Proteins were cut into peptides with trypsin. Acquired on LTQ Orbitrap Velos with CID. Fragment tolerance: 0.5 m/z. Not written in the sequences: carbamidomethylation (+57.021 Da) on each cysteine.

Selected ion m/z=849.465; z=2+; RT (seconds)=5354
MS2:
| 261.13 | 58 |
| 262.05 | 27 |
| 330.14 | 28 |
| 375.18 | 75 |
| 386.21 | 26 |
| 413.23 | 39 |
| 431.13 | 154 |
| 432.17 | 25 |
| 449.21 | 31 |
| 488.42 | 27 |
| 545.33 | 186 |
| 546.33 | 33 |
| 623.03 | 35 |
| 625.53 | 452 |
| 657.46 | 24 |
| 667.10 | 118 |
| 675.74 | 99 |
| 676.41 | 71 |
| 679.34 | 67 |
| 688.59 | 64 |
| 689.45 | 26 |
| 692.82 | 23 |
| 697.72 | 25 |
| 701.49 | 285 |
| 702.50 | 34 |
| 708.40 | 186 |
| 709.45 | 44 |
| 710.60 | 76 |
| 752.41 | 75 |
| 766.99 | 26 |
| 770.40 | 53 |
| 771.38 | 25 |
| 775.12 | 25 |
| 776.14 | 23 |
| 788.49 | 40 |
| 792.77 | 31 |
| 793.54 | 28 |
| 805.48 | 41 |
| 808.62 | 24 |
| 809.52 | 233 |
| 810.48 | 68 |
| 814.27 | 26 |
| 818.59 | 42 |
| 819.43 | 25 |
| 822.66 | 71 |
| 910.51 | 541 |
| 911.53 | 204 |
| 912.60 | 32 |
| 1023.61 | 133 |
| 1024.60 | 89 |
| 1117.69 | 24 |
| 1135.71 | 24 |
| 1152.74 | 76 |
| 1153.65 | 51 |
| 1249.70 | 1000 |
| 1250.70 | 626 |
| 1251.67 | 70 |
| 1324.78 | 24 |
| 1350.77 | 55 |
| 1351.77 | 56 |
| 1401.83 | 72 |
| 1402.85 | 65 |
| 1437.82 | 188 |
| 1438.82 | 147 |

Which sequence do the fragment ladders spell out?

The precursor at m/z 849.465, charge 2+, has a neutral mass of 1696.915 Da.

The y series goes from the C-terminus, and its starting value is water plus a proton (19.018):
y? 375.18: +356.16 = residues left unassigned
y? 488.42: +113.24 = L/I
y? 545.33: +56.91 = G
y? 708.40: +163.07 = Y
y? 809.52: +101.12 = T
y? 910.51: +100.99 = T
y? 1023.61: +113.10 = L/I
y? 1152.74: +129.13 = E
y? 1249.70: +96.96 = P
y? 1350.77: +101.07 = T
y? 1437.82: +87.05 = S
Taking the last y ion from MH+ leaves 260.10 = tentatively E + M, or F + L/I, or L/I + M(+15.99), or P + Y, order unknown

Beginning at a proton (1.007), read the b ions from the N-terminus:
b2 261.13: +260.12 = tentatively E + M, or F + L/I, or L/I + M(+15.99), or P + Y, order unknown
b4 449.21: +188.08 = tentatively G + M, or S + T, order unknown
b5 546.33: +97.12 = P
b7 788.49: +242.16 = tentatively E + L/I, or K/Q + N, order unknown

So far the sequence reads [gap 260.12]STPELTTYGL[gap 356.16], with masses in place of the unread parts. I and L are not distinguished.

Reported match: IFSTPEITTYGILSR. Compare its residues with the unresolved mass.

The gap of 260.12 is IF, calculated 260.152.
The gap of 356.16 is LSR, calculated 356.217.
Total: 1696.904 Da calculated, 1696.915 Da from the precursor.

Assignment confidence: strong, 90%
Peak assignments: 261.13 b_2 | 330.14 b_3-H2O | 375.18 y_3 | 431.13 b_4-H2O | 432.17 b_4-H2O M+1 | 449.21 b_4 | 488.42 y_4 | 545.33 y_5 | 546.33 b_5 | 625.53 y_11²⁺ | 657.46 b_6-H2O | 667.10 y_12-H2O²⁺ | 675.74 y_12²⁺ | 708.40 y_6 | 709.45 y_6 M+1 | 770.40 b_7-H2O | 771.38 b_7-H2O M+1 | 788.49 b_7 | 809.52 y_7 | 810.48 y_7 M+1 | 910.51 y_8 | 911.53 y_8 M+1 | 1023.61 y_9 | 1024.60 y_9 M+1 | 1152.74 y_10 | 1249.70 y_11 | 1250.70 y_11 M+1 | 1350.77 y_12 | 1351.77 y_12 M+1 | 1437.82 y_13 | 1438.82 y_13 M+1